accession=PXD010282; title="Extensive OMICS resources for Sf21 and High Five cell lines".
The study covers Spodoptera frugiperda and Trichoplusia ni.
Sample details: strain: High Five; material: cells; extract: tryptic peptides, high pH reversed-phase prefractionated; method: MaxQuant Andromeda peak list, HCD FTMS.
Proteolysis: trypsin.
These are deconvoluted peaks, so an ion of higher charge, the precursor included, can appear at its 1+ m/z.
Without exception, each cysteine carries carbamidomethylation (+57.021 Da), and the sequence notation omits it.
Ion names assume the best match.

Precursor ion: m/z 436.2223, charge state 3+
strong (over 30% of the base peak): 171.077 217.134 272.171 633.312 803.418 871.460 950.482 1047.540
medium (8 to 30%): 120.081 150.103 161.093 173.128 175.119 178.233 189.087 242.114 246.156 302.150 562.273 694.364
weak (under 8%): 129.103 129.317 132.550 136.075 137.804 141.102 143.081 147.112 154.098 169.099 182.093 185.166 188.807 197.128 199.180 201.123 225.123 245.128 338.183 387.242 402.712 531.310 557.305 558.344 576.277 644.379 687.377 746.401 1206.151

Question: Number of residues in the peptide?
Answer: It contains 12 residues.

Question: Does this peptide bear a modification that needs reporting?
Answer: None to report.

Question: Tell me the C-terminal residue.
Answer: R, arginine.

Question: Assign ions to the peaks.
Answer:
120.081  F immonium
136.075  Y immonium
141.102  int. AP-CO
161.093  a2
169.099  int. AP
171.077  b2-H2O
175.119  y1
189.087  b2
217.134  int. PF-CO
242.114  b3-H2O
245.128  int. PF
302.150  int. PFG
338.183  y2
562.273  y4
633.312  y5
746.401  y6
803.418  y7
950.482  y8
1047.540  y9

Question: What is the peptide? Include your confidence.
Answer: TSAPFGLASHYR
Estimated probability: 99%

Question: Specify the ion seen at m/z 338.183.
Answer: That's y2 at m/z 338.183, in other words the last 2 residues (YR), charge 1+.

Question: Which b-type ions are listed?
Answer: b2.

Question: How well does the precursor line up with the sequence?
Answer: Calculation gives m/z 436.2228, hence an error of -1.2 ppm.